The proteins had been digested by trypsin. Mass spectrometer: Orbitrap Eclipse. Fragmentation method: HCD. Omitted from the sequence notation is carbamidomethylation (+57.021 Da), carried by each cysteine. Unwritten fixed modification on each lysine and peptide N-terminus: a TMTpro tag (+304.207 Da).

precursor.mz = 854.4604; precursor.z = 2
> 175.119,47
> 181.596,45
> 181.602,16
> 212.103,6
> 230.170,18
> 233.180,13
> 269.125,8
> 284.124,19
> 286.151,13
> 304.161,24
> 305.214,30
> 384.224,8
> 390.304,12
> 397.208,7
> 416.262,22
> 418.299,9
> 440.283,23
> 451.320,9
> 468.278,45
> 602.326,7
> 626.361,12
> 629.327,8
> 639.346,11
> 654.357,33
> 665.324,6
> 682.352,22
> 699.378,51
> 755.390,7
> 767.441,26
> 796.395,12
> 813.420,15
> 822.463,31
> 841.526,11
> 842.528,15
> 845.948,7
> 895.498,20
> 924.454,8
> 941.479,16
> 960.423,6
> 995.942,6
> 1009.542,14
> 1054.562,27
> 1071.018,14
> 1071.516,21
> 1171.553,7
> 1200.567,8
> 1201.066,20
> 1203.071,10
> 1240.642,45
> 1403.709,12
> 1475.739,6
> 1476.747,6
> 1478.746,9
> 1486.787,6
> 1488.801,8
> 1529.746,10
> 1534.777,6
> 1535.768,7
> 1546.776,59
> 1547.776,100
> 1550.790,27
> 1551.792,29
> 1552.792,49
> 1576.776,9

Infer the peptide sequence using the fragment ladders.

A neutral mass of 1706.906 Da follows from the precursor at m/z 854.4604 with charge 2+.

With water plus a proton (19.018) as the starting point, the y ladder from the C-terminus reads:
y1 175.119: +156.101 = R
y3 416.262: +241.143 = a gap that fits L/I + Q (order open)
y? 602.326: +186.064 = a gap that fits W, or A + D, or E + G (order open)
y? 699.378: +97.052 = P
y? 813.420: +114.042 = N
y? 941.479: +128.059 = Q
y? 1054.562: +113.083 = L/I
y? 1240.642: +186.080 = W
From the last y ion up to MH+: 467.27 = Y with the terminal +304.21

b series, read from the N-terminus, starting from a proton (1.007):
b1 468.278: +467.271 = Y with the terminal +304.21
b2 654.357: +186.079 = W
b3 767.441: +113.084 = L/I
b4 895.498: +128.057 = Q
b5 1009.542: +114.044 = N

Partial sequence: YWLQNP<186.064><241.143>R. Read L as L or I.

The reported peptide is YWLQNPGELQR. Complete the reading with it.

GE weighs 186.064, for the gap of 186.064.
LQ weighs 241.143, for the gap of 241.143.
The peptide's calculated mass is 1706.906 Da.

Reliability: secure
Peak annotations: y1 175.119 | internal NPG 269.125 | internal PGE 284.124 | y2-NH3 286.151 | intact tag 305.214 | internal PGEL 397.208 | y3 416.262 | a1 440.283 | b1 468.278 | y5 602.326 | a2 626.361 | b2 654.357 | y6-NH3 682.352 | y6 699.378 | b3 767.441 | y7-NH3 796.395 | y7 813.420 | precursor-NH3^2 845.948 | b4 895.498 | y8-NH3 924.454 | y8 941.479 | b5 1009.542 | y9 1054.562 | y10 1240.642